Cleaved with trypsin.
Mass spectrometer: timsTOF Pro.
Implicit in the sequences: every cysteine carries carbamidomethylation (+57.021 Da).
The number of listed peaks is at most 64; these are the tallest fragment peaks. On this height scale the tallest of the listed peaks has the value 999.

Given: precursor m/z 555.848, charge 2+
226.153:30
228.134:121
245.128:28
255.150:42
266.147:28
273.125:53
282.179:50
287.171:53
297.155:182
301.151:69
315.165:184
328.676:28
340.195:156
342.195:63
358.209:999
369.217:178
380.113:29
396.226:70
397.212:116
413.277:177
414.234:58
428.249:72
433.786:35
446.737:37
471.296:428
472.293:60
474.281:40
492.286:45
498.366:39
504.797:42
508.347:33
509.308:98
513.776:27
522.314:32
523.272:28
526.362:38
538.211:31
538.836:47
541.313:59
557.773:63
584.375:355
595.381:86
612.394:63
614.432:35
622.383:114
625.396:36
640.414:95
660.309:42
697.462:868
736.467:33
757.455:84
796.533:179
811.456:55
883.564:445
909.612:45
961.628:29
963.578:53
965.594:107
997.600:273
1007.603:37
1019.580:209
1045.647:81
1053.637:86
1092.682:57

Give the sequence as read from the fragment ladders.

For precursor m/z 555.848 and charge 2+: neutral mass 1109.681 Da.

y series | from C-terminus | start H2O + H+ (19.018):
y? 358.209: +339.191 = residues left unassigned
y? 471.296: +113.087 = L/I
y? 584.375: +113.079 = L/I
y? 697.462: +113.087 = L/I
y? 796.533: +99.071 = V
y? 883.564: +87.031 = S
y? 997.600: +114.036 = N
Step from the final y ion to the whole peptide (MH+): 113.09 = L/I

Stepping through the b ions from the N-terminus, beginning from a proton (1.007):
b2 228.134: +227.127 = maybe A + R, or L/I + N, or Q + V; order not shown
b3 315.165: +87.031 = S
b4 414.234: +99.069 = V
b6 640.414: +226.180 = maybe L/I + L/I

The steps fix LNSVLLL[339.191], where a mass stands for residues that they leave open. Read L as L or I.

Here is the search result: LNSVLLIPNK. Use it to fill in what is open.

- PNK: calculated 339.191, observed 339.191
Its calculated mass is 1109.681 Da, and the precursor gives 1109.681.

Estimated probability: 99%
Peak assignments: y3 (358.209); y4 (471.296); y5 (584.375); y6 (697.462); y7 (796.533); y8 (883.564); y9 (997.600); b2 (228.134); b3 (315.165); b4 (414.234); b6 (640.414); b3-H2O (297.155); b4-H2O (396.226); b4-NH3 (397.212); b5-H2O (509.308); b6-H2O (622.383); b7-NH3 (736.467); a3 (287.171); internal NSV (301.151); internal SVLL (413.277)